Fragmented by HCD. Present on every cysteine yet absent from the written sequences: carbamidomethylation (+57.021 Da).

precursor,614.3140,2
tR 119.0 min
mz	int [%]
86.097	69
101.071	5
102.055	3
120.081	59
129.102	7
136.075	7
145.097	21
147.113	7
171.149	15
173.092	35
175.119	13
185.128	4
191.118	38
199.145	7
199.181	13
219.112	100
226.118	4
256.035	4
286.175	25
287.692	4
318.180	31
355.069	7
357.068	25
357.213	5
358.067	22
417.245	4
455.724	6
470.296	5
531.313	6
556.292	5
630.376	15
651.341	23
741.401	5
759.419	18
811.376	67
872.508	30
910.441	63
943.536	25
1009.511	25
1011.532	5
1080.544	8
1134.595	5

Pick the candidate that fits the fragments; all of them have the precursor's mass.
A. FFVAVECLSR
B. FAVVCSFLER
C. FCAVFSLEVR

Selected: B, FAVVCSFLER. Series b and y, matched ions: 2 for A, 10 for B and 2 for C.

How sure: 99%
Peak assignments:
- y1, 175.119
- y5, 651.341
- y7, 910.441
- y7++, 455.724
- y8, 1009.511
- y9, 1080.544
- b2, 219.112
- b3, 318.180
- b4, 417.245
- b7, 811.376
- a2, 191.118
- internal VV-CO, 171.149
- internal VV, 199.145
- imm. L/I, 86.097
- imm. E, 102.055
- imm. F, 120.081